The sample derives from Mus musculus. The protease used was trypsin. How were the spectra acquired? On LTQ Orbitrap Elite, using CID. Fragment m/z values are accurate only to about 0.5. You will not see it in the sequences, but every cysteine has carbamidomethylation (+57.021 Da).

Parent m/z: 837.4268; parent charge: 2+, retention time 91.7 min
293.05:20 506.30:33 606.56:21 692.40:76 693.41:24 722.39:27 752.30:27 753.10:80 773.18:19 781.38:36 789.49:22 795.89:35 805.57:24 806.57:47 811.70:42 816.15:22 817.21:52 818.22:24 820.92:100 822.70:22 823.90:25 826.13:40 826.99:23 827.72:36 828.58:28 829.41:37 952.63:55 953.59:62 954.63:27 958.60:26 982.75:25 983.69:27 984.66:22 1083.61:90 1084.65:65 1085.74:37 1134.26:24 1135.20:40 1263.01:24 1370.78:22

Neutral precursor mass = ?
In daltons, 1672.839, from (m/z − 1.00728) × 2.

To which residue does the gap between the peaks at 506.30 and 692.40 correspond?
Delta = 186.10; match: tryptophan (W) (residue mass 186.08).

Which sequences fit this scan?
AVYEKMFLWMVTR
Reliability: 0.90
Alternative assignments: none in contention

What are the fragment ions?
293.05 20 none
506.30 33 y4
606.56 21 y9(2+)
692.40 76 y5
693.41 24 y5 M+1
722.39 27 b6
752.30 27 y11(2+)
753.10 80 none
773.18 19 none
781.38 36 none
789.49 22 none
795.89 35 none
805.57 24 y6
806.57 47 none
811.70 42 none
816.15 22 none
817.21 52 none
818.22 24 none
820.92 100 none
822.70 22 none
823.90 25 none
826.13 40 none
826.99 23 none
827.72 36 none
828.58 28 none
829.41 37 p-NH3(2+)
952.63 55 y7
953.59 62 none
954.63 27 none
958.60 26 none
982.75 25 none
983.69 27 none
984.66 22 none
1083.61 90 y8
1084.65 65 y8 M+1
1085.74 37 none
1134.26 24 none
1135.20 40 none
1263.01 24 none
1370.78 22 a11

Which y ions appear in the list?
y4, y5, y6, y7, y8, y9 and y11.